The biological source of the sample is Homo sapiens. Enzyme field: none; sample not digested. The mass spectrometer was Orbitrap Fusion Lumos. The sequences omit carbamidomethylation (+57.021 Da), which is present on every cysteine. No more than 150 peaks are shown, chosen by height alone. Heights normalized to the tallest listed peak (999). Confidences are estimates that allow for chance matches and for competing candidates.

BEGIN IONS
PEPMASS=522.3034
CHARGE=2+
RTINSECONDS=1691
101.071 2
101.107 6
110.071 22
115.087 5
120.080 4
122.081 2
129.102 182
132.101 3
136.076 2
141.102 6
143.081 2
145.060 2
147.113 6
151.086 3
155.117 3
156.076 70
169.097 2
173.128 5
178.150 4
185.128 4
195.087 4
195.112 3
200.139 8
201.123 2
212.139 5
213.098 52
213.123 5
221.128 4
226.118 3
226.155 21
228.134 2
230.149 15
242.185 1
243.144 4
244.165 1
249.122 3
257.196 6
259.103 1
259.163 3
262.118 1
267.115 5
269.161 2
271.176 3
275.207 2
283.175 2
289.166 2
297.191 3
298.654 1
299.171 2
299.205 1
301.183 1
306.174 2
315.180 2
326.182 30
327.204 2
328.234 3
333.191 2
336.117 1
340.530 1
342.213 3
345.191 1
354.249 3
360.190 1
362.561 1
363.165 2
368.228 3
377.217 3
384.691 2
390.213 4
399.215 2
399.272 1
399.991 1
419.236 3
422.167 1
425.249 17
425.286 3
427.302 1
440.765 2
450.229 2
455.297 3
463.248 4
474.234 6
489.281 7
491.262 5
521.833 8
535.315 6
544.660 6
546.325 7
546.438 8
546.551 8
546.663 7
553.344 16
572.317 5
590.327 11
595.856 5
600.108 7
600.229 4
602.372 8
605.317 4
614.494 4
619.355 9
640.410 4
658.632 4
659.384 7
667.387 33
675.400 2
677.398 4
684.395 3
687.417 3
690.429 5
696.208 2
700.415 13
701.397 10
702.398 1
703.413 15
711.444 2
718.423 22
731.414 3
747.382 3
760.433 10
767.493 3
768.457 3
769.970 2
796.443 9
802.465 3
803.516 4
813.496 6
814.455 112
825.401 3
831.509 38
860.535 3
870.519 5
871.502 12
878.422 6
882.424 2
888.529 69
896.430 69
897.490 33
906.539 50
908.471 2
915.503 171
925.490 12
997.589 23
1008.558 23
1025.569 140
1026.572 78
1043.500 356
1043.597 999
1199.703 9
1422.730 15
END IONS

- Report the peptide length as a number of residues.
  It has 9 residues.

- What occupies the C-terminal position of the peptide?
  Histidine, symbol H.

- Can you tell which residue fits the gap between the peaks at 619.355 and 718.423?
  A difference of 99.068 is observed; it matches valine (V), residue mass 99.068.

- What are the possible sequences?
  KTFNKVLGH
Reliability: 0.99
Alternatives: none close

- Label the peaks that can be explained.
  y1 (156.076), y2 (213.098), y3 (326.182), y4 (425.249), y5 (553.344), y6 (667.387), y7 (814.455), y8 (915.503), b2 (230.149), b3 (377.217), b4 (491.262), b5 (619.355), b6 (718.423), b7 (831.509), b8 (888.529), y2-H2O (195.087), y7-NH3++ (399.215), y8-H2O (897.490), b2-H2O (212.139), b2-NH3 (213.123), b3-NH3 (360.190), b4-NH3 (474.234), b6-H2O (700.415), b6-NH3 (701.397), b7-H2O (813.496), b8-H2O (870.519), b8-NH3 (871.502), a1 (101.107), a6 (690.429), a7 (803.516), a8 (860.535), p (1043.597), internal NKV (342.213), internal TFN (363.165), internal FNK (390.213), internal NKVL (455.297), internal FNKV (489.281), imm. H (110.071), imm. F (120.080), b6-NH3 M+1 (702.398)

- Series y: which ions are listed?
  y1, y2, y3, y4, y5, y6, y7 and y8.

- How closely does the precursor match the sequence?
  Expected m/z 522.3035; deviation -0.1 ppm.